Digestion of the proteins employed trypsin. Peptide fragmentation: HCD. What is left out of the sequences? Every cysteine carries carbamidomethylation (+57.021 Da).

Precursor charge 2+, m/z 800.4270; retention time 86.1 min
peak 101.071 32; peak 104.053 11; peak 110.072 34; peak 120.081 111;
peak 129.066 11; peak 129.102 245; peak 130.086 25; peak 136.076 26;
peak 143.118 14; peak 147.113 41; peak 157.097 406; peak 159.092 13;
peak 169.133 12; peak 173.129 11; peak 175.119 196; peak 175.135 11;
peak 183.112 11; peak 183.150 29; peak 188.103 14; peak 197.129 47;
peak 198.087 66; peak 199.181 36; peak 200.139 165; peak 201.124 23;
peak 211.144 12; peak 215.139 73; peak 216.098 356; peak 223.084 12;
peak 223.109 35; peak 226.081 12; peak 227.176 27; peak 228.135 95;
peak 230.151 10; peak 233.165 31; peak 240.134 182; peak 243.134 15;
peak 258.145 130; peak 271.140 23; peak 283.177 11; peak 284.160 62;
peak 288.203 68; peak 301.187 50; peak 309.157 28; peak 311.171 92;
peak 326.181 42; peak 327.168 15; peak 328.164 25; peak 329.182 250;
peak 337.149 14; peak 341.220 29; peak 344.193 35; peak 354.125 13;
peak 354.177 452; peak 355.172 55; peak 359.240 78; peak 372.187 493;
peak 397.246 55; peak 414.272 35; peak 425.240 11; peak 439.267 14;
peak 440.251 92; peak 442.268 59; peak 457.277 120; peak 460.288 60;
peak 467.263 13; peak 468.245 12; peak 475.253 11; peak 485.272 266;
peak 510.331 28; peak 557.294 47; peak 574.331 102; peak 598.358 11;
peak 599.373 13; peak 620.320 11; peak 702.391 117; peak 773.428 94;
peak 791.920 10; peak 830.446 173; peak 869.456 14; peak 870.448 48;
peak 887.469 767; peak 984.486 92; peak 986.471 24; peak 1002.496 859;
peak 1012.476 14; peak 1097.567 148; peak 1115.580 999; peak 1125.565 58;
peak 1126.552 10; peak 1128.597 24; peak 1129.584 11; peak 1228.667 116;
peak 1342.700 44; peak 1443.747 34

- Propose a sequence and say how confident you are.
  [Carbamyl]-LTNILDGGAQNTALR (confidence 99%)

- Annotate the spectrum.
  101.071 Q immonium, 129.066 internal GA, 129.102 a_1, 157.097 b_1, 175.119 y_1, 188.103 internal TN-CO, 198.087 internal TN-H2O, 199.181 internal IL-CO, 200.139 internal NI-CO, 216.098 internal TN, 227.176 internal IL, 228.135 internal NI, 230.151 a_2, 240.134 b_2-H2O, 258.145 b_2, 288.203 y_2, 311.171 internal TNI-H2O, 329.182 internal TNI, 341.220 internal NIL, 344.193 a_3, 354.177 b_3-H2O, 359.240 y_3, 372.187 b_3, 442.268 internal TNIL, 457.277 a_4, 460.288 y_4, 467.263 b_4-H2O, 468.245 b_4-NH3, 485.272 b_4, 574.331 y_5, 598.358 b_5, 702.391 y_6, 773.428 y_7, 791.920 parent-NH3++, 830.446 y_8, 869.456 y_9-H2O, 870.448 y_9-NH3, 887.469 y_9, 984.486 y_10-H2O, 1002.496 y_10, 1097.567 y_11-H2O, 1115.580 y_11, 1228.667 y_12, 1342.700 y_13, 1443.747 y_14

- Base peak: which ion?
  m/z 1115.580 is labelled y_11, which refers to the last 11 residues (LDGGAQNTALR), charge 1+.